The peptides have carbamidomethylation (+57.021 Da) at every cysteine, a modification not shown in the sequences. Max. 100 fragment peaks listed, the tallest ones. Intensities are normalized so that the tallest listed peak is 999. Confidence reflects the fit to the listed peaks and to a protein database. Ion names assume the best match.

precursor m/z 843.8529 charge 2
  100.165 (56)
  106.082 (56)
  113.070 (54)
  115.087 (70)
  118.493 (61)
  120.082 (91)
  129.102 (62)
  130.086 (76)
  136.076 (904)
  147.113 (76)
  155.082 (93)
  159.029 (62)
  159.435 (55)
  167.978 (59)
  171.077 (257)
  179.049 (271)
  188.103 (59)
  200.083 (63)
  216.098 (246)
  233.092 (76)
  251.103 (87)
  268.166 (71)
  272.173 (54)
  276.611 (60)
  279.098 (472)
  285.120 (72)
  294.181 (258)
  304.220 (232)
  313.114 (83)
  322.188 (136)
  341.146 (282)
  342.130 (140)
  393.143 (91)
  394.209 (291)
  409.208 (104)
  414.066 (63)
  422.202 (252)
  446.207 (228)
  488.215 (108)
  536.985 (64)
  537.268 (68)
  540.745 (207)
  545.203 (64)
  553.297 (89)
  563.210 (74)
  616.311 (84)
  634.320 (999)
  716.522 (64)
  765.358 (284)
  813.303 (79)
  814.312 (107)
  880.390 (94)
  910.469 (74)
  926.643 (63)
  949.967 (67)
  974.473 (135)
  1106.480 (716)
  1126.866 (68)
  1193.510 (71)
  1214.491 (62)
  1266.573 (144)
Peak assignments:
  120.082 F immonium
  129.102 y1-H2O
  130.086 y1-NH3
  136.076 Y immonium
  147.113 y1
  188.103 NT-CO internal
  216.098 NT internal
  251.103 a2
  279.098 b2
  294.181 y2
  341.146 PQD internal
  342.130 PED internal
  393.143 b3
  409.208 y3
  488.215 PQDF internal
  537.268 y4
  563.210 b5-H2O
  616.311 y5-H2O
  634.320 y5
  765.358 y6
  880.390 y7
  1106.480 y9
  1193.510 y10
Putative peptide: YDNTSPEDMPQDFK
ID confidence: 99%
Other contenders: -
PTMs: none | Formula: C72H103N17O28S | Calculated mass: 1685.6879 Da | Mass error: +2.0 ppm | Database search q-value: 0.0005 | Taxon: Homo sapiens | Neutral mass: 1685.691 Da

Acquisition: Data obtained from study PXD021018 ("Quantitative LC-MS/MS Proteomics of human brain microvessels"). Source species: Homo sapiens. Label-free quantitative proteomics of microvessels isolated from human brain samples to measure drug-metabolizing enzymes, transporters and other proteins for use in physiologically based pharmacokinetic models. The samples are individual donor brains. Recorded for this sample: material: brain microvessels; extract: tryptic peptides (FASP). The protease used was trypsin. Fragment spectra were generated by HCD and measured on Q Exactive HF.